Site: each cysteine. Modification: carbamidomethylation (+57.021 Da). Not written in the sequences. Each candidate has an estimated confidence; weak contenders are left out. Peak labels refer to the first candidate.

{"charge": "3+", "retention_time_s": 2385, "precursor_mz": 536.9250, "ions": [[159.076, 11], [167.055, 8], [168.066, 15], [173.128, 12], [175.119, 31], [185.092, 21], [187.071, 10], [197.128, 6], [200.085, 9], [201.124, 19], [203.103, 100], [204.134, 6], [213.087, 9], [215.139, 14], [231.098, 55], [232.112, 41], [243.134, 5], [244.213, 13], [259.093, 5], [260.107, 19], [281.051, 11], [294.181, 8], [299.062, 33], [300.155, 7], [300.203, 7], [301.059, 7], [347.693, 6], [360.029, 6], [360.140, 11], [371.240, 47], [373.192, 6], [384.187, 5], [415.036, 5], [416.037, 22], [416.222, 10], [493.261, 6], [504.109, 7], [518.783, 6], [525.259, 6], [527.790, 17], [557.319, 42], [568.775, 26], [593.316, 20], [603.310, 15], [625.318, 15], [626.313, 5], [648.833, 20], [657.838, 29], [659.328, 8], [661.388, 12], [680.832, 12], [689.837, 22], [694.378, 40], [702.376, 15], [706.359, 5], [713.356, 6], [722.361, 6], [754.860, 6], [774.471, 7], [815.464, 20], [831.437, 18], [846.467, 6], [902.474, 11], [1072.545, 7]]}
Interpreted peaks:
173.128 → LS-CO internal
175.119 → y1
197.128 → PV internal
201.124 → LS internal
203.103 → a2
213.087 → b2-H2O
215.139 → EL-CO internal
231.098 → b2
243.134 → EL internal
259.093 → EE internal
347.693 → y5 2+
360.140 → b3
371.240 → y3
416.222 → y6 2+
493.261 → y8-CH4SO 2+
525.259 → y8 2+
557.319 → y4
568.775 → y9 2+
593.316 → y10-CH4SO 2+
625.318 → y10 2+
657.838 → y11-CH4SO 2+
680.832 → y11-H2O 2+
689.837 → y11 2+
694.378 → y5
831.437 → y6
902.474 → y7
1072.545 → y9-CH4SO
Peptide matches:
  TEELSM(+15.99)AHHWPVR | near certain
PTMs: oxidation on M6 | Calculated mass: 1607.7515 Da | Backbone bonds with an ion: 10 of 12 | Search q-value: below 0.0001 | Organism: Entamoeba histolytica | Order not shown by the fragments: T1-E2, P11-V12
Probable co-eluting peptide: CVIVGDGAVGK, charge 2, m/z 537.78; its peaks: y2 204.134, b2 260.107, b3 373.192, y7 603.310, y8 702.376, y9 815.464

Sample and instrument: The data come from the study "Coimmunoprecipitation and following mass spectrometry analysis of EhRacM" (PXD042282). The material is from Entamoeba histolytica HM-1:IMSS. Sample conditions: strain: HM-1:IMSS; material: trophozoites; genotype: empty vector (pEhEx-HA mock); treatment: DSP crosslinking; medium: BIS medium; extract: anti-HA co-immunoprecipitation eluate. Enzymatic digestion was performed using trypsin. The data come from Orbitrap Fusion Lumos.